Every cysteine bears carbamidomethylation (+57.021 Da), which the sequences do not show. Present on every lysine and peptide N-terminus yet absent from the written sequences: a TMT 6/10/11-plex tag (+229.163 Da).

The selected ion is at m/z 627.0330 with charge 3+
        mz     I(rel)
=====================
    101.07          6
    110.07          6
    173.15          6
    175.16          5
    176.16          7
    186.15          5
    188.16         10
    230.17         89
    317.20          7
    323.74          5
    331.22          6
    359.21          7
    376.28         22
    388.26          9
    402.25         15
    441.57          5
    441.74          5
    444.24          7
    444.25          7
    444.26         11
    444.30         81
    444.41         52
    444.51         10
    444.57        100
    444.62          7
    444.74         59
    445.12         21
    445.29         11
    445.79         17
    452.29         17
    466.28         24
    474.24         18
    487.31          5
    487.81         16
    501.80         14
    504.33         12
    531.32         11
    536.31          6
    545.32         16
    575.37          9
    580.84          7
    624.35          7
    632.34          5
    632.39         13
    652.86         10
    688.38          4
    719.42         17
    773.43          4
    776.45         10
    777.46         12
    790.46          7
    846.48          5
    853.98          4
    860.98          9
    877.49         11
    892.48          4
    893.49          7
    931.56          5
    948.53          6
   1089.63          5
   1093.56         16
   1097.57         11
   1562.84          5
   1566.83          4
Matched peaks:
mz,ion
101.07,Imm-Q
230.17,intact tag
317.20,b1
376.28,y1
402.25,b3(2+)
466.28,b4(2+)
487.31,y2-NH3
501.80,b5(2+)
504.33,y2
536.31,b6-H2O(2+)
545.32,b6(2+)
575.37,y3
580.84,b7(2+)
624.35,b8(2+)
632.39,y4
652.86,b9(2+)
688.38,b10(2+)
719.42,y5
773.43,y6-NH3
790.46,y6
877.49,y7
931.56,b4
948.53,y8
1089.63,b6
Possible peptides:
1. SKEQASASGAQK | 0.99
PTMs: only the fixed ones | Mass error: -0.4 ppm | Intensity explained: 34% | Protein: Semenogelin-2 (SEMG2, Q02383) | Residues: 172-183 | Specificity: one end was not made by the enzyme | Residues the ladder does not order: K2-E3

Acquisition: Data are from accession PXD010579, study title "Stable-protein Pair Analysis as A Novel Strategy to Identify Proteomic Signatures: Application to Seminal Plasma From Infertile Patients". The specimen is from Homo sapiens. Recorded for this sample: material: seminal plasma. The sample was digested using trypsin. Instrument: LTQ Orbitrap Velos; fragmentation: HCD.